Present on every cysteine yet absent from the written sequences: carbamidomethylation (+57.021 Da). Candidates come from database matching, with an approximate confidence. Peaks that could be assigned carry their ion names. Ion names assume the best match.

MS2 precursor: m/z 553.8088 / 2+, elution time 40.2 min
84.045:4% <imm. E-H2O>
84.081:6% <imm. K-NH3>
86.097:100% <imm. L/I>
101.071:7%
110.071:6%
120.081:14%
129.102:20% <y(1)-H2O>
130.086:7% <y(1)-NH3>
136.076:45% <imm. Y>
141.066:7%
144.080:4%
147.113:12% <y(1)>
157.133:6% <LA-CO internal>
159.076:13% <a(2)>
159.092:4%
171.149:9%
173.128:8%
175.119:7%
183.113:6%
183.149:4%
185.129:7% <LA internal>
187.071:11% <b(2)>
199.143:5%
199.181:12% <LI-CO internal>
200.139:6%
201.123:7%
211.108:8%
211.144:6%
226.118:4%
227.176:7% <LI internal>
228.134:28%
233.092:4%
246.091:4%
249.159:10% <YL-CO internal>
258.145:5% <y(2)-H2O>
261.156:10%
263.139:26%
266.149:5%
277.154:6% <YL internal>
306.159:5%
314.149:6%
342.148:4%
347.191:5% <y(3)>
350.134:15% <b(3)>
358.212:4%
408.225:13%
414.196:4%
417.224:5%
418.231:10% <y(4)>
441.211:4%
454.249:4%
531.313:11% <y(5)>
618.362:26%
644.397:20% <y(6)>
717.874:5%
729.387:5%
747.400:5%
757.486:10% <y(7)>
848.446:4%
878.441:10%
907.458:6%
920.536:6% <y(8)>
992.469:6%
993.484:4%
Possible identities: {"GEYLILAAEK": "near certain, 99%"}
Modifications: none
Molecular formula: C51H83N11O16
Monoisotopic mass: 1105.6019 Da
Bonds covered: 7 of 9
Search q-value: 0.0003
Species: Psylliodes chrysocephalus
Neutral mass: 1105.603 Da

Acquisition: Sample from Psylliodes chrysocephalus. Sample details: material: whole body, adult females (pool of 4). Proteolysis was carried out with trypsin. Spectra were acquired by HCD fragmentation; the instrument was Q Exactive.